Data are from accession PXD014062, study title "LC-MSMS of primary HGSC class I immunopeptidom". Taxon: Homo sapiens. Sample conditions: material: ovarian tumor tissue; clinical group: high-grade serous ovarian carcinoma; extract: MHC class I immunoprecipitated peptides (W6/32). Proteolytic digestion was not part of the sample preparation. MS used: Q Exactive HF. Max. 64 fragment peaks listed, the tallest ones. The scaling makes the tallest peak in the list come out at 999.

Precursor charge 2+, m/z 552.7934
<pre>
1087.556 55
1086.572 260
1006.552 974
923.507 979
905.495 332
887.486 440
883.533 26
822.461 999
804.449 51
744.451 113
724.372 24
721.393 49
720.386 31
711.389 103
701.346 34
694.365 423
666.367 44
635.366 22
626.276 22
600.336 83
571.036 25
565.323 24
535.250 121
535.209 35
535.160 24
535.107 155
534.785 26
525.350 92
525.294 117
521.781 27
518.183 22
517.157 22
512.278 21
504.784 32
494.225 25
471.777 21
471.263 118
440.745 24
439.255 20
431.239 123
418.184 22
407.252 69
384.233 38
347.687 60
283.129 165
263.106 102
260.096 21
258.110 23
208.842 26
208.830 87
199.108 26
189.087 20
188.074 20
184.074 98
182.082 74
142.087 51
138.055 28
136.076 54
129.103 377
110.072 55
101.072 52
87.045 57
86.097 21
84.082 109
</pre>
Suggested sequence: RIHTGEKTY
Confidence in the match: secure, 99%
Modified residues: none
Formula: C48H77N15O15
Backbone bonds with an ion: 5 of 8
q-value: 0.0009
Observed mass: 1103.572 Da
Residues whose order the peaks leave open: R1-H3, T4-G5
Assignments: 84.082: immonium K-NH3 | 86.097: immonium L/I | 110.072: immonium H | 136.076: immonium Y | 182.082: y1 | 283.129: y2 | 347.687: b6++ | 407.252: b3 | 565.323: b5 | 666.367: a6 | 694.365: b6 | 804.449: b7-H2O | 822.461: b7 | 905.495: b8-H2O | 923.507: b8